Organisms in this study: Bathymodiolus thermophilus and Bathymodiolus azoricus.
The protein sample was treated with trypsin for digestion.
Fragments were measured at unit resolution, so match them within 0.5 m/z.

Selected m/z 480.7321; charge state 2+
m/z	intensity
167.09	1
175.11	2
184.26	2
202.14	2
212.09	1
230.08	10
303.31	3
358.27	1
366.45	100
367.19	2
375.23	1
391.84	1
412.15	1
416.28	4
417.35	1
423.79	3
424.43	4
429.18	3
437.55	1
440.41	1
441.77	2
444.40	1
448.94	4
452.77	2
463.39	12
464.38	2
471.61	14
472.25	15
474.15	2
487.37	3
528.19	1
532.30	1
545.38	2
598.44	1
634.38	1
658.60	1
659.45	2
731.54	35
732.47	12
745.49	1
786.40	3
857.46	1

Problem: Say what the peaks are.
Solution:
m/z 175.11: y1
m/z 202.14: a2
m/z 230.08: b2
m/z 303.31: y2
m/z 366.45: y6 2+
m/z 416.28: y3
m/z 417.35: y3 13C
m/z 423.79: y7 2+
m/z 471.61: p-H2O 2+
m/z 474.15: b4
m/z 487.37: y4
m/z 731.54: y6
m/z 732.47: y6 13C
m/z 786.40: b7

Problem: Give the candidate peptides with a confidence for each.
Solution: NDPM[+15.9949]ALQR (very strong, 99%)